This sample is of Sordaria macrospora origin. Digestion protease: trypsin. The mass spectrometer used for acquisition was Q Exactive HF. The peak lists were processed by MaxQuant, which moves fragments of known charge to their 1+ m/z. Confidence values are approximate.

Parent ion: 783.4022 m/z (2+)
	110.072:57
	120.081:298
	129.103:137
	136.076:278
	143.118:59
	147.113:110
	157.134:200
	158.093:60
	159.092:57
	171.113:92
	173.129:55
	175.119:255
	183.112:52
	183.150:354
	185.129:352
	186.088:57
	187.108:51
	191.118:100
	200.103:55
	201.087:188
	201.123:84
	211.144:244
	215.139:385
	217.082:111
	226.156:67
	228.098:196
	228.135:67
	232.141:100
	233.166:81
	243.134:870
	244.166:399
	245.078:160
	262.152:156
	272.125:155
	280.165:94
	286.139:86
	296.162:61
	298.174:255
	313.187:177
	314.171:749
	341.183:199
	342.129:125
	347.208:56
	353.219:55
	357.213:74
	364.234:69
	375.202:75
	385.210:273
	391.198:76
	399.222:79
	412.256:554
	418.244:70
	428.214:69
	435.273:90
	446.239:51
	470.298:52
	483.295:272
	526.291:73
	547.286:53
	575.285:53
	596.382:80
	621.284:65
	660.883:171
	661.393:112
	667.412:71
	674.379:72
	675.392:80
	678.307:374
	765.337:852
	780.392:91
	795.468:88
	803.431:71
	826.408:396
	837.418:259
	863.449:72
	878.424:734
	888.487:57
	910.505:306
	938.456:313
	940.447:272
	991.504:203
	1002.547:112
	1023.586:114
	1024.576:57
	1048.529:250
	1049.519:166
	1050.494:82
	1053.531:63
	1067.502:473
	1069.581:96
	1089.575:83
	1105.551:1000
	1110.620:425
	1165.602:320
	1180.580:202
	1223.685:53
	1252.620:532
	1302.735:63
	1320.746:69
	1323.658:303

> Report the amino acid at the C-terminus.
Arginine [R].

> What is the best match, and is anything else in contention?
LEAFGGLLSGTEESR
Conf.: 90%

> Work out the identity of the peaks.
120.081 imm F, 158.093 y1-17, 175.119 y1, 215.139 a2, 228.135 internal GGL, 243.134 b2, 262.152 y2, 296.162 b3-18, 314.171 b3, 375.202 internal FGGL, 391.198 y3, 547.286 a6, 575.285 b6, 621.284 y5, 678.307 y6, 765.337 y7, 878.424 y8, 888.487 b9, 991.504 y9, 1048.529 y10, 1105.551 y11, 1252.620 y12, 1323.658 y13

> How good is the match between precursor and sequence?
A theoretical m/z of 783.3939 puts the error at +10.6 ppm.

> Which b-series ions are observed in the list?
b2, b3, b6 and b9.

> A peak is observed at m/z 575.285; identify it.
m/z 575.285 corresponds to b6, i.e. the first 6 residues (LEAFGG), charge 1+.